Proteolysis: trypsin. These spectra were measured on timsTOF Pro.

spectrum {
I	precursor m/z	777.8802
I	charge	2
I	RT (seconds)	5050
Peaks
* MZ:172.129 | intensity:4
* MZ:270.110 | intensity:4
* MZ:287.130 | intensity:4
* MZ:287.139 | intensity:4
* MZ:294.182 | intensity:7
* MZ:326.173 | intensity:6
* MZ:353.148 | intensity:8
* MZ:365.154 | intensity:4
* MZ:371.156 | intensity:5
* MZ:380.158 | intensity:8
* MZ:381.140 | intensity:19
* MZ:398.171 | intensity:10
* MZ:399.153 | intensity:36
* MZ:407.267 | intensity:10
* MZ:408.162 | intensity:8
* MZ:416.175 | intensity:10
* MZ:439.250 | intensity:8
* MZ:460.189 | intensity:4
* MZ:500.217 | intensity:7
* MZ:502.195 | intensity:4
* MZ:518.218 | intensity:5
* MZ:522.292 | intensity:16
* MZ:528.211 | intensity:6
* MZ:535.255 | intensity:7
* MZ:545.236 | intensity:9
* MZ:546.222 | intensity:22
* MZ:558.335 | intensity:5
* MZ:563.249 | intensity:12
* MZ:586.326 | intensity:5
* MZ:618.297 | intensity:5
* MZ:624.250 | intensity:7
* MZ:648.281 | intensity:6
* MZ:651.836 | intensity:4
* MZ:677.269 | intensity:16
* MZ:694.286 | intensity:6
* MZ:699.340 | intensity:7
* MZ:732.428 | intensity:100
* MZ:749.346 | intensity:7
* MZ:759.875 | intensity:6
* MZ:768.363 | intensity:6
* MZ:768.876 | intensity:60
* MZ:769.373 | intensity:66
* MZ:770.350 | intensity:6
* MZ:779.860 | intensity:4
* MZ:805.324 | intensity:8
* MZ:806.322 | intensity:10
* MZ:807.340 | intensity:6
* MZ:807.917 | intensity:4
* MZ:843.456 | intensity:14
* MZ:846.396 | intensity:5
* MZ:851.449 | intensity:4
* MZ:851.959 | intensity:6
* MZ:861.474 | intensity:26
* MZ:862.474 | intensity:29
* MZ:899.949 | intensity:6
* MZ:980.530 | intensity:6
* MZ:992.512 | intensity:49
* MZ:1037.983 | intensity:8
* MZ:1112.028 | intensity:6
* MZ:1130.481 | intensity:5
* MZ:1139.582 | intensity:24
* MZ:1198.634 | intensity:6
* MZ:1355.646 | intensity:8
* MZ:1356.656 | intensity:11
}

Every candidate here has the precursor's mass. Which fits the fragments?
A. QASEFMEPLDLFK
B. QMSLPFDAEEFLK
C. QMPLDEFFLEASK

Answer: A
Compare the matched b and y ions: 12 for A, 1 for B and 0 for C.

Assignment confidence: confident, 99%
Peak identities: 270.110 = b3-NH3, 287.139 = b3, 294.182 = y2, 326.173 = internal PLD, 398.171 = b4-H2O, 399.153 = b4-NH3, 407.267 = y3, 408.162 = internal EFM, 416.175 = b4, 522.292 = y4, 535.255 = a5, 545.236 = b5-H2O, 546.222 = b5-NH3, 563.249 = b5, 586.326 = internal PLDLF, 677.269 = b6-NH3, 694.286 = b6, 732.428 = y6, 768.876 = parent-H2O++, 769.373 = parent-NH3++, 805.324 = b7-H2O, 843.456 = y7-H2O, 861.474 = y7, 992.512 = y8, 1130.481 = b10-H2O, 1139.582 = y9, 1355.646 = y11, 1356.656 = y11 M+1